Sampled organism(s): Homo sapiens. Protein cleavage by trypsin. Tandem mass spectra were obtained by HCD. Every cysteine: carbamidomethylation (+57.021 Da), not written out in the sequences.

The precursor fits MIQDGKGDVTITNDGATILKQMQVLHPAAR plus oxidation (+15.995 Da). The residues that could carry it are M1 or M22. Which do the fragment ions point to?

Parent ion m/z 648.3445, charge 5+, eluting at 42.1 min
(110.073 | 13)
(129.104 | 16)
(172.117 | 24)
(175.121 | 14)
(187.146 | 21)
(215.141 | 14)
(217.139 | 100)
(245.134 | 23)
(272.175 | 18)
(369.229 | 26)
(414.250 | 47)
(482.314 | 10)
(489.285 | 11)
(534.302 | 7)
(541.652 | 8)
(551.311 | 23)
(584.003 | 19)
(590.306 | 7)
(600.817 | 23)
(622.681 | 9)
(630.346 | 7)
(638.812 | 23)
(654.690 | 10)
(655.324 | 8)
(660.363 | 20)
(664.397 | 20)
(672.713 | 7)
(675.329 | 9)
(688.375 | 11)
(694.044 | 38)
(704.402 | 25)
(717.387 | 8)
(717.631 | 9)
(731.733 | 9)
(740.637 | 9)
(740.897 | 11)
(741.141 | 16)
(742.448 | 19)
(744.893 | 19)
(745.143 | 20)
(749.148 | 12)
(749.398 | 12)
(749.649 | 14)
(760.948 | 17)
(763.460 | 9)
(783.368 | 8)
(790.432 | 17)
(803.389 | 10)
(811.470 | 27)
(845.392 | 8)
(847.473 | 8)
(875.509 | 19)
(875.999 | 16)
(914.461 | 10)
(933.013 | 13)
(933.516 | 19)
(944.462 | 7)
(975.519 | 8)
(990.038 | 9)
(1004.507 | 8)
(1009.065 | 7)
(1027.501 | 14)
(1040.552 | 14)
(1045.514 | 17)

M22 is the modified position, so the peptide reads MIQDGKGDVTITNDGATILKQM[Oxidation]QVLHPAAR. Judged by y19 3+ at 694.044, y12 2+ at 704.402 and y14 2+ at 811.470, the fit is to M22 and not to M1.

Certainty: confident, 99%
Peak annotations:
y1 175.121
y4 414.250
y5 551.311
y6 664.397
y7 763.460
y12 2+ 704.402
y13 2+ 760.948
y14 2+ 811.470
y16 2+ 875.509
y16 3+ 584.003
y17 2+ 933.013
y18 2+ 990.038
y18 3+ 660.363
y19 2+ 1040.552
y19 3+ 694.044
y20 3+ 731.733
b2 245.134
b8 845.392
b9 944.462
b10 1045.514
b6-H2O 655.324
b10-H2O 1027.501
a2 217.139
int TI-CO 187.146
int TI 215.141
H immonium 110.073
y17 2+ isotope 933.516